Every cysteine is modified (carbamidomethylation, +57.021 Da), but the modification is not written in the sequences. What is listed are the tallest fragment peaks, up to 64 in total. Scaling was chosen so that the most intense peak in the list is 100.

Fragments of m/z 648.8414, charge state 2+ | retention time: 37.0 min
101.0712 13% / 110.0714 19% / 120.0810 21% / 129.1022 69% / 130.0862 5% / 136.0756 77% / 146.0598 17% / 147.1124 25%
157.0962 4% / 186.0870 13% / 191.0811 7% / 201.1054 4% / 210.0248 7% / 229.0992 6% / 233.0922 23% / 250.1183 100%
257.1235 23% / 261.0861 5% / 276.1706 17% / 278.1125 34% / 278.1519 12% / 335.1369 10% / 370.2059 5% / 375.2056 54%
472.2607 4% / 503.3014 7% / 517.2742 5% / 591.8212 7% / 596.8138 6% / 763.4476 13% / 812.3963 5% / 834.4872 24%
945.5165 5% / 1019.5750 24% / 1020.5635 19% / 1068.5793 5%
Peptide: NYGQALFKPMK (prob. 99%)
Chemical formula: C60H93N15O15S
Error: -1.1 ppm
Bonds covered: 9 of 10
Source protein: Extracellular serine/threonine protein kinase FAM20C (FAM20C, Q8IXL6)
Residues: 278-288
Measured neutral mass: 1295.668 Da
Stretches of unproven order: L6-F7
Ions assigned:
| m/z | ion |
|---|---|
| 101.0712 | Imm-Q |
| 120.0810 | Imm-F |
| 129.1022 | y1-H2O+ |
| 130.0862 | y1-NH3+ |
| 136.0756 | Imm-Y |
| 147.1124 | y1+ |
| 186.0870 | internal GQ |
| 201.1054 | internal PM-CO |
| 229.0992 | internal PM |
| 250.1183 | a2+ |
| 257.1235 | internal GQA |
| 261.0861 | b2-NH3+ |
| 276.1706 | internal FK |
| 278.1125 | b2+ |
| 278.1519 | y2+ |
| 335.1369 | b3+ |
| 370.2059 | internal GQAL |
| 375.2056 | y3+ |
| 503.3014 | y4+ |
| 591.8212 | y10++ |
| 763.4476 | y6+ |
| 834.4872 | y7+ |
| 945.5165 | y8-NH3+ |
| 1019.5750 | y9+ |

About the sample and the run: The sample was taken from Homo sapiens. Conditions of this sample: strain: HepG2; material: cells; genotype: FLAG-tagged Fam20C overexpression; extract: anti-FLAG immunoprecipitation, in-gel digest. Protein digestion was performed with trypsin. Spectra were recorded on Q Exactive using HCD fragmentation.